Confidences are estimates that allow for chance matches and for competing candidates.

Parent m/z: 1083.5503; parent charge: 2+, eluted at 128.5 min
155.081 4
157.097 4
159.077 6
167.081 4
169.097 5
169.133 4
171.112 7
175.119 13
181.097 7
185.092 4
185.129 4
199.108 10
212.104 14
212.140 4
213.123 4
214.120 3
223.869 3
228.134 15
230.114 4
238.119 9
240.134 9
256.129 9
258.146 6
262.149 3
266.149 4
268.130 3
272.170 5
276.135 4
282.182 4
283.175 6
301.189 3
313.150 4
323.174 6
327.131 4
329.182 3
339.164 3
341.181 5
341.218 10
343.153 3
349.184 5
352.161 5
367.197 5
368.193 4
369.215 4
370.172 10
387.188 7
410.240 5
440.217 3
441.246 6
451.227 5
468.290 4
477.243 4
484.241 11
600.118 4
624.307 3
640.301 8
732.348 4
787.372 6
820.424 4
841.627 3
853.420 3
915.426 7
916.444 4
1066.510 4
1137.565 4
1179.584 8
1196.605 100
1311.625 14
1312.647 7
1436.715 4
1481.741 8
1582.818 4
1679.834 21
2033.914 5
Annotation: 157.097 [b2], 159.077 [GT internal], 169.097 [PA internal], 171.112 [GI internal], 175.119 [y1], 181.097 [TP-H2O internal], 185.129 [AL internal], 199.108 [TP internal], 212.104 [GTA-H2O internal], 230.114 [GTA internal], 238.119 [GTP-H2O internal], 240.134 [b3-H2O], 256.129 [GTP internal], 258.146 [b3], 262.149 [y2], 276.135 [QF internal], 282.182 [PAL internal], 301.189 [a4], 329.182 [b4], 349.184 [y3], 368.193 [b5-H2O], 369.215 [PTGI internal], 387.188 [TGID internal], 410.240 [PALQ internal], 477.243 [y4], 484.241 [PTGID internal], 640.301 [y5], 787.372 [y6], 915.426 [y7], 1179.584 [y10-NH3], 1196.605 [y10], 1311.625 [y11], 1481.741 [y13], 1679.834 [y15]
Proposed peptide: VGTAGTPTGIDPALQFYQSSR
Probability correct: 99%
PTMs: none
Precursor error: +5.0 ppm
Bond coverage: 14 of 20
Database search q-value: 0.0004
Protein's organism: Chlamydomonas reinhardtii

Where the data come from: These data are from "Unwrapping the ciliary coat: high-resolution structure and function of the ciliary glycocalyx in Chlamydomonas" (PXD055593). Taxon: Chlamydomonas reinhardtii. Conditions of this sample: strain: M32; genotype: wild type; material: isolated cilia. The sample was digested using trypsin. How were the spectra acquired? On Q Exactive HF, using HCD.